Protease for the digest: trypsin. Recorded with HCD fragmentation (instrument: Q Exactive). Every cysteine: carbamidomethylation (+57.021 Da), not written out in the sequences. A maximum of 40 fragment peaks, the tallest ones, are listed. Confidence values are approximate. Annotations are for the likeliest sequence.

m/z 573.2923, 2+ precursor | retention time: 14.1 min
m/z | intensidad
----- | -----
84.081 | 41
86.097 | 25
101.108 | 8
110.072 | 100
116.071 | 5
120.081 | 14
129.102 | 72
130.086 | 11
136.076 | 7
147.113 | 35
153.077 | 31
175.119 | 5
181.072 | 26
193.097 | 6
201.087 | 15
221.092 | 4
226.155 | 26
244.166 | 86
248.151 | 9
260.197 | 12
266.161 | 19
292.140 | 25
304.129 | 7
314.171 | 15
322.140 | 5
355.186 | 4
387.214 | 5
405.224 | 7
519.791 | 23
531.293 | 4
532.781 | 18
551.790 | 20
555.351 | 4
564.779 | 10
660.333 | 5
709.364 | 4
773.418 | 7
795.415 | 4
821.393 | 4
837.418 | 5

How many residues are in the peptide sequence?
9 residues long.

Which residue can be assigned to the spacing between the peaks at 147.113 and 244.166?
Observed 97.053, residue mass 97.053, matched to proline (P).

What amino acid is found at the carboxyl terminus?
K (lysine).

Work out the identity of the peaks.
y1 (147.113), y2 (244.166), y7 (837.418), b1 (181.072), y1-18 (129.102), y1-17 (130.086), y2-18 (226.155), y5-64 (531.293), y6-64 (660.333), y7-64 (773.418), b2-17 (292.140), b3-17 (405.224), a1 (153.077), p-17^2 (564.779), immonium K-17 (84.081), immonium L/I (86.097), immonium K (101.108), immonium H (110.072), immonium F (120.081)

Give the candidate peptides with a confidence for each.
(carb)-HKLEM(ox)GFPK - probable

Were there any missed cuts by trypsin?
Yes, 1; the enzyme did not cut after K2.

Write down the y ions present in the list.
y1, y2 and y7.

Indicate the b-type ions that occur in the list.
b1.